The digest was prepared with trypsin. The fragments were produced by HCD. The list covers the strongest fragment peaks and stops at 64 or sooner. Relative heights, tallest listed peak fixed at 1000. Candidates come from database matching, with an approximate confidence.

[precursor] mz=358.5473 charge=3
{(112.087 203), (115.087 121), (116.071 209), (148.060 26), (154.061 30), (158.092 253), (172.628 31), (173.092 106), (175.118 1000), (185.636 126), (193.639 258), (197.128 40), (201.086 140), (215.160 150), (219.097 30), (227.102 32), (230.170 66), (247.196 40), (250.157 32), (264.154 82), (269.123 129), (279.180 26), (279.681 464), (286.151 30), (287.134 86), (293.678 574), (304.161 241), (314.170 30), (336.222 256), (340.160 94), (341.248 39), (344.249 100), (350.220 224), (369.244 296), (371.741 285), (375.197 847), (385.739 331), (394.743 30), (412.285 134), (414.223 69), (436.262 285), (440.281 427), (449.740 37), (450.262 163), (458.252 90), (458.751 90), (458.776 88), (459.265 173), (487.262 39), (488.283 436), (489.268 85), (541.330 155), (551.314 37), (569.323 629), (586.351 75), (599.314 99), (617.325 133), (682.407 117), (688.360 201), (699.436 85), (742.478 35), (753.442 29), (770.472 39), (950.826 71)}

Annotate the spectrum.
immonium R-NH3 at 112.087, y1-NH3 at 158.092, internal-AE-CO at 173.092, y1 at 175.118, b1 2+ at 193.639, internal-AE at 201.086, cleaved tag at 230.170, y2-H2O at 286.151, y2-NH3 at 287.134, b3 2+ at 293.678, y2 at 304.161, internal-AEL at 314.170, b4 2+ at 350.220, y3 at 375.197, b5 2+ at 385.739, b2-NH3 at 440.281, b6 2+ at 450.262, y4 at 488.283, b3-NH3 at 569.323, b3 at 586.351, y5-H2O at 599.314, y5 at 617.325, b4-NH3 at 682.407, y6 at 688.360, b4 at 699.436, a5 at 742.478, b5-NH3 at 753.442, b5 at 770.472

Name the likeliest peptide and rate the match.
1) [TMT6plex]-RAELAER (secure, 99%)

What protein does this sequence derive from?
Cilia- and flagella-associated protein 53 (CFAP53, A8IRJ7), residues 102 to 108 (other genes whose proteins hold it: 2).

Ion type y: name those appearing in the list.
y1, y2, y3, y4, y5 and y6.